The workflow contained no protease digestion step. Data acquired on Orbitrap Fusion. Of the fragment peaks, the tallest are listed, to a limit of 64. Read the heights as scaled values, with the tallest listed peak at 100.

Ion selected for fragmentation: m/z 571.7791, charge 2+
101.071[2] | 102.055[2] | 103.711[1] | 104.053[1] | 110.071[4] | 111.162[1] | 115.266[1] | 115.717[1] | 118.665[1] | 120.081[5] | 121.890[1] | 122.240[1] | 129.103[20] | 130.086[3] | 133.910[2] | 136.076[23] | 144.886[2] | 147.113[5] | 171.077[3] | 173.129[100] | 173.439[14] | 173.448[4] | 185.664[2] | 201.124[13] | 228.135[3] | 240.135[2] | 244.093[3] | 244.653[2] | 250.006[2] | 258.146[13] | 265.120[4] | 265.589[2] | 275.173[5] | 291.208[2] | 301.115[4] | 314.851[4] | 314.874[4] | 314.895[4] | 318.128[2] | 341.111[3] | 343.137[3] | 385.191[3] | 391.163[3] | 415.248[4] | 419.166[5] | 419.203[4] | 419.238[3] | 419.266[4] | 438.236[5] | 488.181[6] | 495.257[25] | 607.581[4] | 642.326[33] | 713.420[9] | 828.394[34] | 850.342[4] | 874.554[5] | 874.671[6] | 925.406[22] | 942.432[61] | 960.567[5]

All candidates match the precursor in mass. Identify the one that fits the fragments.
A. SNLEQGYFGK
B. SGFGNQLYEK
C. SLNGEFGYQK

C
Matched ions (b and y): 2 for A, 1 for B and 8 for C.

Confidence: 0.99
Peak assignments:
* 101.071 = immonium Q
* 102.055 = immonium E
* 120.081 = immonium F
* 129.103 = y1-18
* 130.086 = y1-17
* 136.076 = immonium Y
* 147.113 = y1
* 173.129 = a2
* 201.124 = b2
* 228.135 = internal-LN
* 258.146 = y2-17
* 275.173 = y2
* 301.115 = internal-NGE
* 391.163 = internal-GEFG
* 438.236 = y3
* 495.257 = y4
* 642.326 = y5
* 828.394 = y7
* 925.406 = y8-17
* 942.432 = y8